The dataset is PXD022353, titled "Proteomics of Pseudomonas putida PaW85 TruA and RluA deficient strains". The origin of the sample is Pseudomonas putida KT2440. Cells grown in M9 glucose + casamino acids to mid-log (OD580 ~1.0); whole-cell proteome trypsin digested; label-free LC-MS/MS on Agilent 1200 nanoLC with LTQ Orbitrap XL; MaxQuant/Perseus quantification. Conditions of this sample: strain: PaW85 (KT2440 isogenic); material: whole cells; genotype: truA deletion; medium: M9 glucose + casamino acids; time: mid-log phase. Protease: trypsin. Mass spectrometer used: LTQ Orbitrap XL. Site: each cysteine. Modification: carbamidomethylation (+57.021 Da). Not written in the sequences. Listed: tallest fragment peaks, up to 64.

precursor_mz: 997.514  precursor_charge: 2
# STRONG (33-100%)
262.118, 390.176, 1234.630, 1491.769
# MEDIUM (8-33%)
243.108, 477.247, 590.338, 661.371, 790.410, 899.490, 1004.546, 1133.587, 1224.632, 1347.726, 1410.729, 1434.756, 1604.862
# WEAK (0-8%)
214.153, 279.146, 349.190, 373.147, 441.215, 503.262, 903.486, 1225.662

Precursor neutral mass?
Computed: 1993.013 Da. Method: (m/z − 1.00728) × 2.

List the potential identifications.
FNQIGSLTETLEAIQMAK [near certain]

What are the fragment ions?
243.108 = internal NQ, 262.118 = b2, 349.190 = y3, 373.147 = b3-NH3, 390.176 = b3, 477.247 = y4, 503.262 = b4, 590.338 = y5, 661.371 = y6, 790.410 = y7, 903.486 = y8, 1004.546 = y9, 1133.587 = y10, 1234.630 = y11, 1347.726 = y12, 1434.756 = y13, 1491.769 = y14, 1604.862 = y15